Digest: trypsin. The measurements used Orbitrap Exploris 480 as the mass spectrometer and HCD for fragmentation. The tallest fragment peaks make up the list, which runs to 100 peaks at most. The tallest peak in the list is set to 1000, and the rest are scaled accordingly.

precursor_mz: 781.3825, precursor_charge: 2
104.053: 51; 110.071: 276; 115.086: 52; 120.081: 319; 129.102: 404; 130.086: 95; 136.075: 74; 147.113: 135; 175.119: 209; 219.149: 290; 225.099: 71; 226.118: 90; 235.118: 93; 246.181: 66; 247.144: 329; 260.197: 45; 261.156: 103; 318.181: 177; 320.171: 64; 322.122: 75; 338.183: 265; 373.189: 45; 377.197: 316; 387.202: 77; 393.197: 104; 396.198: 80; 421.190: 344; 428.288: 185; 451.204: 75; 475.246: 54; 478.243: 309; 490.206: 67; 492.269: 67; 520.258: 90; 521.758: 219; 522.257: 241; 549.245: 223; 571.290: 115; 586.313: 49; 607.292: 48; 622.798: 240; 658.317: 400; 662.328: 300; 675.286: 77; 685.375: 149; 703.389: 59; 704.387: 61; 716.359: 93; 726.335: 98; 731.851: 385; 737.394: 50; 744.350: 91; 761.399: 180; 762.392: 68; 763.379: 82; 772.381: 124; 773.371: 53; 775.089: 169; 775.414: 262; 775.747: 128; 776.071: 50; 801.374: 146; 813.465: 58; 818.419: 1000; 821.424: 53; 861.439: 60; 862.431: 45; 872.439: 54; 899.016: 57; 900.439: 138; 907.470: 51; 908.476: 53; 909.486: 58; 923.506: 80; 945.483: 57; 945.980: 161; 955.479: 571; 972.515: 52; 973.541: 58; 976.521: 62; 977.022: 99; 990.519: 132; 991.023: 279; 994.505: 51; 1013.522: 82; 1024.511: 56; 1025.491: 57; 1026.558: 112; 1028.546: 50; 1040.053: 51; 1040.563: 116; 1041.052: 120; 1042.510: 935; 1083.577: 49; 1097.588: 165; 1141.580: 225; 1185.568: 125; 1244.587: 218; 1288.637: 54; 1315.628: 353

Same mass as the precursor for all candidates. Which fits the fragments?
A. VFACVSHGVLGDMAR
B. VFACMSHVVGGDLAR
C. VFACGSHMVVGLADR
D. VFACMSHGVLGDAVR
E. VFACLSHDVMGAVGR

Result: A, VFACVSHGVLGDMAR. The matched b and y ions number 27 for A, 12 for B, 11 for C, 12 for D and 11 for E.

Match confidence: 99%
Peak identities:
818.419 → y8
1042.510 → y10
955.479 → y9
658.317 → y13++
731.851 → y14++
1315.628 → y13
421.190 → b4
247.144 → b2
120.081 → imm. F
377.197 → y3
478.243 → y9++
662.328 → y6
219.149 → a2
110.071 → imm. H
522.257 → y10++ 13C
622.798 → y12++
1141.580 → y11
549.245 → y5
521.758 → y10++
1244.587 → y12
175.119 → y1
761.399 → y7
318.181 → b3
801.374 → b8
900.439 → b9
1185.568 → b12
772.381 → p-H2O++
571.290 → y11++
393.197 → a4
726.335 → b7-H2O
716.359 → a7
744.350 → b7
520.258 → b5
1013.522 → b10
322.122 → int FAC
225.099 → int SH
1025.491 → y10-NH3
773.371 → a8
104.053 → imm. M
607.292 → b6